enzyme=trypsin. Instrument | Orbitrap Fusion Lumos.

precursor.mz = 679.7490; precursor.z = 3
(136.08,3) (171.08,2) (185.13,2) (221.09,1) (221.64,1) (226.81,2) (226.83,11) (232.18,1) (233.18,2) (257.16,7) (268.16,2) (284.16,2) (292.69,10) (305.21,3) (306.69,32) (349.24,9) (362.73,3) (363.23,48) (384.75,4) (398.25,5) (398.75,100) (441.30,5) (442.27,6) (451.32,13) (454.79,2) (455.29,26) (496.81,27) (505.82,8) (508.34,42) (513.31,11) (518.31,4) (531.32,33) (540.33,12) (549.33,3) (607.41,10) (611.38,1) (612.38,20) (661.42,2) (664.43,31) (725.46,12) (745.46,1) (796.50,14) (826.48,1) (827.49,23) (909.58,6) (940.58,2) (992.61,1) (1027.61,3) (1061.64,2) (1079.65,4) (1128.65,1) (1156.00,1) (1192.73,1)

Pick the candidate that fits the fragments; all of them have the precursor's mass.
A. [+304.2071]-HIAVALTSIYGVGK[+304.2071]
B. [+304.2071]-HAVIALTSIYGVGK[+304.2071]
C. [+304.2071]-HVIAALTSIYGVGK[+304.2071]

Choice B, [+304.2071]-HAVIALTSIYGVGK[+304.2071].

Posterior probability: 0.99
Peak labels:
mz,ion
136.08,immonium Y
185.13,internal IA
221.09,internal YG
221.64,b1^2+
257.16,b2^2+
305.21,whole tag
306.69,b3^2+
363.23,b4^2+
398.75,b5^2+
442.27,b1
451.32,y1
455.29,b6^2+
496.81,b7-18^2+
505.82,b7^2+
508.34,y2
513.31,b2
540.33,b8-18^2+
549.33,b8^2+
607.41,y3
612.38,b3
664.43,y4
725.46,b4
796.50,b5
827.49,y5
909.58,b6
940.58,y6
992.61,b7-18
1027.61,y7
1079.65,b8-18
1128.65,y8
1192.73,b9-18